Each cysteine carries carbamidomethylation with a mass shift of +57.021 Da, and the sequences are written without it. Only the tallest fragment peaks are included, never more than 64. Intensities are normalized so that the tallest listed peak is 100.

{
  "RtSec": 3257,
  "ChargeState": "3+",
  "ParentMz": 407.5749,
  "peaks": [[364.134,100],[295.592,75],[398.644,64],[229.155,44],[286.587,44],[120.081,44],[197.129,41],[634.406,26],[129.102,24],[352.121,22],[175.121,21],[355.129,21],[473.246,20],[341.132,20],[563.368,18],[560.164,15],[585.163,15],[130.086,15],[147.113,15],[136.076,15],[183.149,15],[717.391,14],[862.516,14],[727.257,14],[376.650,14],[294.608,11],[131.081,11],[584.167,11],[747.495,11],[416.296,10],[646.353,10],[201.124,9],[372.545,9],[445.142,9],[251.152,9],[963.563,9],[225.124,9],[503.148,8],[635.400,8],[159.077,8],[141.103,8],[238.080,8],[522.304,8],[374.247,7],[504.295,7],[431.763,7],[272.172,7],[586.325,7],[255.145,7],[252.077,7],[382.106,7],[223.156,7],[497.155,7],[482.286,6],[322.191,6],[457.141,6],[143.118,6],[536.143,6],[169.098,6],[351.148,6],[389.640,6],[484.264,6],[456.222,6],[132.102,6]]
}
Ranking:
1) HIAISLINSPR [0.90]
Molecular formula: C54H93N17O15
Precursor mass error: -0.7 ppm
Explained intensity: 12%
Cleavages seen: 8 of 10
Precursor neutral mass: 1219.703 Da
Order taken from the database: H1-I2, I4-S5
Assigned peaks:
* 175.121 = y1
* 272.172 = y2
* 473.246 = y4
* 586.325 = y5
* 251.152 = b2
* 322.191 = b3
* 522.304 = b5
* 862.516 = b8
* 431.763 = b8^2+
* 255.145 = y2-17
* 456.222 = y4-17
* 504.295 = b5-18
* 223.156 = a2

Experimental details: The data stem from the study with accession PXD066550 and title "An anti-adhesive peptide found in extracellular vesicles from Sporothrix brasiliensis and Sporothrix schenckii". Origin (species): Sporothrix sp. The protease here was trypsin. MS2 spectra: HCD, acquired on Orbitrap Exploris 480.